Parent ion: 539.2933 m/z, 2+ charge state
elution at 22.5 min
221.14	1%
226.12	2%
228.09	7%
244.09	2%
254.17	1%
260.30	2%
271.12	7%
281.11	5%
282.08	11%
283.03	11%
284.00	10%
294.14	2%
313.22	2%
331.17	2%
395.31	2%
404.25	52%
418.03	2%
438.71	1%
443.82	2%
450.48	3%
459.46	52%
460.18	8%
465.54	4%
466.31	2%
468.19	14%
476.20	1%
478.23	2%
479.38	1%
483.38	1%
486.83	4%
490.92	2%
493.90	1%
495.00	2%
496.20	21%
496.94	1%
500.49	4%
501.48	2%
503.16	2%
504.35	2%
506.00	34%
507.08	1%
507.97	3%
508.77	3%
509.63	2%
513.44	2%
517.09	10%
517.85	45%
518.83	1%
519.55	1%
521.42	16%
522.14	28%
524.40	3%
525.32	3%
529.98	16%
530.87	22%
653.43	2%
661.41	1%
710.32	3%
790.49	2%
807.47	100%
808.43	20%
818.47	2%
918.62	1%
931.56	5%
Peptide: [Carbamyl]-VQPGQQHLK 85% / something unlisted 15%
Mods: carbamylation on the N-terminus
Molecular formula: C46H76N16O14
Calculated mass: 1076.5727 Da
Intensity explained: 35%
Backbone bonds with an ion: 4 of 8
Protein: 1-pyrroline-5-carboxylate dehydrogenase 2 (putC, P94391)
Taxon: Bacillus subtilis
Neutral mass: 1076.572 Da
Peak annotations:
- b2, 271.12
- y7++, 404.25
- y8++, 468.19
- y6, 710.32
- y7, 807.47
- y7 isotope, 808.43
- b8, 931.56

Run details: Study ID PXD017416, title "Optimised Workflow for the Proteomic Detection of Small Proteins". The sample is from Bacillus subtilis subsp. subtilis str. 168. Sample conditions: strain: 168 trp+; material: cells; extract: Lys-C digest; method: LTQ Orbitrap Elite, CID. Fragmented by CID. The fragment scans are low resolution (about ±0.5 m/z).